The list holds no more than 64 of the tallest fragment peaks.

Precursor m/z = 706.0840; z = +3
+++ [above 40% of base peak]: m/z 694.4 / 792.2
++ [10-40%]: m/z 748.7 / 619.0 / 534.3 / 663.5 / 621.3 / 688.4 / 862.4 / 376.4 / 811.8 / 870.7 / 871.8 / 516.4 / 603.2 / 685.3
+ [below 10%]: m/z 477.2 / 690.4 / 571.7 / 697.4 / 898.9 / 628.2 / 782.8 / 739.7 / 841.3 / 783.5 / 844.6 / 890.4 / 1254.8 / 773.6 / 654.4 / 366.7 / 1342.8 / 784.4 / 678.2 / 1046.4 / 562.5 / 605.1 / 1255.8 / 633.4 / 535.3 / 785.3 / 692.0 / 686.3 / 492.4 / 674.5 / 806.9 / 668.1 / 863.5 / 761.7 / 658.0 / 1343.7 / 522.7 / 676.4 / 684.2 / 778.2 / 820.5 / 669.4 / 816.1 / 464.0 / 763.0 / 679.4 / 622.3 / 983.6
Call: (+229.16)-ADLINNLGTIAK(+42.01)SGTK(+229.16)
Confidence: 0.90
Competing matches: n/a
Mods: a TMT 6/10/11-plex tag on the N-terminus, acetylation on K12 and a TMT 6/10/11-plex tag on K16 | Calculated monoisotopic mass: 2115.2305 Da | Precursor error: -0.2 ppm | Bonds covered: 8 of 15 | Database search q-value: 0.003 | Precursor neutral mass: 2115.230 Da | Order taken from the database: A1-L7, G8-T9
Assigned peaks: 376.4 = y1, 477.2 = y2, 516.4 = y3-H2O, 534.3 = y3, 535.3 = y3+i, 571.7 = b9²⁺, 619.0 = b10-H2O²⁺, 621.3 = y4, 622.3 = y4+i, 628.2 = b10²⁺, 663.5 = b11²⁺, 748.7 = b12²⁺, 792.2 = b13²⁺, 811.8 = b14-H2O²⁺ or b14-NH3²⁺, 820.5 = b14²⁺, 844.6 = y6-H2O, 862.4 = y6, 863.5 = y6+i, 870.7 = b6 or b15²⁺, 983.6 = b7, 1254.8 = b10, 1255.8 = b10+i

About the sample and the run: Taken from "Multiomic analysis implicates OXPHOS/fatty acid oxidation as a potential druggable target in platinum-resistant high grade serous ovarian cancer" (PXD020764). Organism of origin: Homo sapiens. Conditions of this sample: material: cells; health: high grade serous ovarian cancer; extract: acetyl-lysine peptide enrichment (acetylome); multiplexed conditions: cell line pairs (platinum-sensitive and resistant), carboplatin 8 h, 24 h or vehicle, plus bridge channel. Proteins were digested with trypsin. Mass spectrometer Orbitrap Fusion, fragmentation CID. Fragment masses are of low resolution, good to about 0.5 m/z.